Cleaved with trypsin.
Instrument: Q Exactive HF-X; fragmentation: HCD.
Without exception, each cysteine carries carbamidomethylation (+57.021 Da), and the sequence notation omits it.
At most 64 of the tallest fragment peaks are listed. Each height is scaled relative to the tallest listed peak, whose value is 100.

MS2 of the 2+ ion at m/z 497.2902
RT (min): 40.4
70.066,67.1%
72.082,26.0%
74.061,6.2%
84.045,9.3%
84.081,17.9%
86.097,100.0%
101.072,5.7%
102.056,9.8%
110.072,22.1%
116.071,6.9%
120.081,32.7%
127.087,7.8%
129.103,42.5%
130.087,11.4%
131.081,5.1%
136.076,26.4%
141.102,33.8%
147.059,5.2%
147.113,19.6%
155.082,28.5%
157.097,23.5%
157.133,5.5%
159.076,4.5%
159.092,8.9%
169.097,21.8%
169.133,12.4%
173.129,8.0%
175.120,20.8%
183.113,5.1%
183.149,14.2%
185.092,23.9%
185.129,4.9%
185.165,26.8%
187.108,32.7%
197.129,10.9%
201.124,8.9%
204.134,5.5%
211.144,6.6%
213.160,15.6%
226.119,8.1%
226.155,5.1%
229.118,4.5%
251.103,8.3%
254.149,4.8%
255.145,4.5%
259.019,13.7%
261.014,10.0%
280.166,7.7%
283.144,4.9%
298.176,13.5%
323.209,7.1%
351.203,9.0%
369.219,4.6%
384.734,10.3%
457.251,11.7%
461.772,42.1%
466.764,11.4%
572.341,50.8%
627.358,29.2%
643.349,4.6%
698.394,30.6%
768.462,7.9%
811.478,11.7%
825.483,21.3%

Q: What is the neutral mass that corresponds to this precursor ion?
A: A neutral mass of 992.566 Da follows from (m/z − 1.00728) × 2.

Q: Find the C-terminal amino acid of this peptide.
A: Lysine, symbol K.

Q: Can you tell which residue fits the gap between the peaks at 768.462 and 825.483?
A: The spacing of 57.021 matches glycine (G), whose residue mass is 57.021.

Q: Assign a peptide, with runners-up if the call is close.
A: APGPVPGIGTK
ID confidence: 99%
Alternative assignments: none

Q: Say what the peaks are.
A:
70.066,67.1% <Imm-P>
72.082,26.0% <Imm-V>
74.061,6.2% <Imm-T>
84.045,9.3% <n/a>
84.081,17.9% <Imm-K-NH3>
86.097,100.0% <Imm-L/I>
101.072,5.7% <n/a>
102.056,9.8% <n/a>
110.072,22.1% <n/a>
116.071,6.9% <n/a>
120.081,32.7% <n/a>
127.087,7.8% <n/a>
129.103,42.5% <y1-H2O>
130.087,11.4% <y1-NH3>
131.081,5.1% <n/a>
136.076,26.4% <n/a>
141.102,33.8% <a2>
147.059,5.2% <n/a>
147.113,19.6% <y1>
155.082,28.5% <n/a>
157.097,23.5% <n/a>
157.133,5.5% <n/a>
159.076,4.5% <n/a>
159.092,8.9% <n/a>
169.097,21.8% <b2>
169.133,12.4% <n/a>
173.129,8.0% <n/a>
175.120,20.8% <n/a>
183.113,5.1% <n/a>
183.149,14.2% <n/a>
185.092,23.9% <n/a>
185.129,4.9% <n/a>
185.165,26.8% <n/a>
187.108,32.7% <n/a>
197.129,10.9% <n/a>
201.124,8.9% <n/a>
204.134,5.5% <n/a>
211.144,6.6% <n/a>
213.160,15.6% <n/a>
226.119,8.1% <b3>
226.155,5.1% <n/a>
229.118,4.5% <n/a>
251.103,8.3% <n/a>
254.149,4.8% <int GPV>
255.145,4.5% <n/a>
259.019,13.7% <n/a>
261.014,10.0% <n/a>
280.166,7.7% <n/a>
283.144,4.9% <n/a>
298.176,13.5% <n/a>
323.209,7.1% <n/a>
351.203,9.0% <int PGPV>
369.219,4.6% <n/a>
384.734,10.3% <y8++>
457.251,11.7% <n/a>
461.772,42.1% <y10++>
466.764,11.4% <n/a>
572.341,50.8% <y6>
627.358,29.2% <n/a>
643.349,4.6% <n/a>
698.394,30.6% <n/a>
768.462,7.9% <y8>
811.478,11.7% <n/a>
825.483,21.3% <y9>

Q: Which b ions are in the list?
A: b2 and b3.

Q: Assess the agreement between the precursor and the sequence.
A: m/z (calc) = 497.2900; error = +0.4 ppm.